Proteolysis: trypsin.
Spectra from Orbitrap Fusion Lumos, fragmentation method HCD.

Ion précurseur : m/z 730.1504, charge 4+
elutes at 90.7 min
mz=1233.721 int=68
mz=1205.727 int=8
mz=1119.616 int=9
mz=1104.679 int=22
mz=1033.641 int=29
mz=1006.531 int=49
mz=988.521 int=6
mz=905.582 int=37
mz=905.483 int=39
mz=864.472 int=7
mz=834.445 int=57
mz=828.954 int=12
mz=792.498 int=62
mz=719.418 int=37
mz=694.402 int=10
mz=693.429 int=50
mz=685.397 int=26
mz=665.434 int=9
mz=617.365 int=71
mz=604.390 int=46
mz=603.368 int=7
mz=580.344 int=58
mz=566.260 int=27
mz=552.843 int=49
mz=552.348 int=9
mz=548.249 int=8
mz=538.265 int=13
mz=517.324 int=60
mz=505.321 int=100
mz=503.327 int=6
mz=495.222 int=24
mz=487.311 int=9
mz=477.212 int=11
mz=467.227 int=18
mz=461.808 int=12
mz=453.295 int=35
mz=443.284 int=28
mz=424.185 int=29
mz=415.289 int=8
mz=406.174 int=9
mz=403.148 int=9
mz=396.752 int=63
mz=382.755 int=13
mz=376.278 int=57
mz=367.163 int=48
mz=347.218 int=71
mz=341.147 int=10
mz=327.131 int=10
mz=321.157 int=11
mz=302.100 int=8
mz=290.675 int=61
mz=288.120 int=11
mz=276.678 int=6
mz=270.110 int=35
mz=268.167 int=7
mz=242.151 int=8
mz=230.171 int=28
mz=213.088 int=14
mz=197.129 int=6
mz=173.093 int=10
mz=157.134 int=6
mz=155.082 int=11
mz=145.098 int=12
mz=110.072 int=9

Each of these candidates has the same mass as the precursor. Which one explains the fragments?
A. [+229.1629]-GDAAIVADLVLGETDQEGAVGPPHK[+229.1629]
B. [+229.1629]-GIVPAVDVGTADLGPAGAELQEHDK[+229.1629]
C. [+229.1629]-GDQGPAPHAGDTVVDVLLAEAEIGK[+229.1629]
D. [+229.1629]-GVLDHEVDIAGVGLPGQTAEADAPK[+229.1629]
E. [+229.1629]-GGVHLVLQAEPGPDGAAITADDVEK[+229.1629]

The answer is E. Count of matched b and y ions: 2 for A, 1 for B, 1 for C, 1 for D and 26 for E.

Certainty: 99%
Ion assignments:
- imm. H, 110.072
- internal-TA-CO, 145.098
- internal-PG, 155.082
- internal-TA, 173.093
- internal-PD, 213.088
- whole tag, 230.171
- internal-LQ, 242.151
- internal-GPD, 270.110
- internal-TAD, 288.120
- b4^2+, 290.675
- internal-ADD, 302.100
- internal-GPDG, 327.131
- internal-PDGA, 341.147
- b5^2+, 347.218
- internal-PGPD, 367.163
- y1, 376.278
- b6^2+, 396.752
- internal-TADD, 403.148
- a3, 415.289
- internal-PGPDG, 424.185
- b3, 443.284
- b7^2+, 453.295
- y2-H2O, 487.311
- internal-PGPDGA, 495.222
- y2, 505.321
- b8^2+, 517.324
- a4, 552.348
- b9^2+, 552.843
- b4, 580.344
- y3, 604.390
- b10^2+, 617.365
- a5, 665.434
- b12-H2O^2+, 685.397
- b5, 693.429
- b12^2+, 694.402
- y4, 719.418
- b6, 792.498
- b15^2+, 828.954
- y5, 834.445
- b16^2+, 864.472
- y6, 905.483
- b7, 905.582
- y7-H2O, 988.521
- y7, 1006.531
- b8, 1033.641
- b9, 1104.679
- y8, 1119.616
- a10, 1205.727
- b10, 1233.721